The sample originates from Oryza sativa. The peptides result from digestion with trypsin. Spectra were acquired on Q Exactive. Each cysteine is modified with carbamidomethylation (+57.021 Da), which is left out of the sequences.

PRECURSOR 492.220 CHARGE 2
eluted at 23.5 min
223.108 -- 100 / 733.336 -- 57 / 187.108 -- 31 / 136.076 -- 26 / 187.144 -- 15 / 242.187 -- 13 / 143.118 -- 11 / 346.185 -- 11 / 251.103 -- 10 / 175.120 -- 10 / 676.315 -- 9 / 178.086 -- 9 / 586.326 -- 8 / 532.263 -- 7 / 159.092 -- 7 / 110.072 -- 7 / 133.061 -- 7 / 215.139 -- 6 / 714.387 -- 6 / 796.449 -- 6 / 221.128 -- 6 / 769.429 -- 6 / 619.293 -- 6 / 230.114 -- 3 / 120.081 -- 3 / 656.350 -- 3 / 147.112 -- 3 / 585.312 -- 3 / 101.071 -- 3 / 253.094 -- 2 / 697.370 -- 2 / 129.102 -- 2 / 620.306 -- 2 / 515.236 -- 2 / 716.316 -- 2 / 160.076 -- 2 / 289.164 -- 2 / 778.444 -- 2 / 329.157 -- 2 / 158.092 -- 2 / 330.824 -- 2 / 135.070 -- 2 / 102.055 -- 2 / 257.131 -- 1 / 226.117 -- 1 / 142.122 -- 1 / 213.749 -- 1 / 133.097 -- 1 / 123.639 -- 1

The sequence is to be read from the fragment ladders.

Given a precursor m/z of 492.220 and a charge of 2+, the neutral mass equals 982.425 Da.

y series, C-terminal residue first, counted from water plus a proton (19.018):
y1 175.120: +156.102 = R
y ion 289.164: +114.044 = a gap consistent with N, or G + G
y ion 346.185: +57.021 = G
y ion 532.263: +186.078 = W
y ion 619.293: +87.030 = S
y ion 676.315: +57.022 = G
y ion 733.336: +57.021 = G
Delta (MH+ - last y): 250.10 = tentatively S + Y, order unknown

So far the sequence reads <gap 250.10>GGSWG<gap 114.044>R, with masses in place of the unread parts.

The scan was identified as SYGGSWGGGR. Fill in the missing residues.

The gap of 250.10 is SY, calculated 250.095.
The gap of 114.044 is GG, calculated 114.043.
Peptide mass: 982.426 Da (calculated).

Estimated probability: 0.99
Annotation: 175.120 (y1); 289.164 (y3); 346.185 (y4); 532.263 (y5); 619.293 (y6); 676.315 (y7); 733.336 (y8); 251.103 (b2); 158.092 (y1-NH3); 329.157 (y4-NH3); 515.236 (y5-NH3); 716.316 (y8-NH3); 223.108 (a2); 136.076 (imm. Y); 159.092 (imm. W)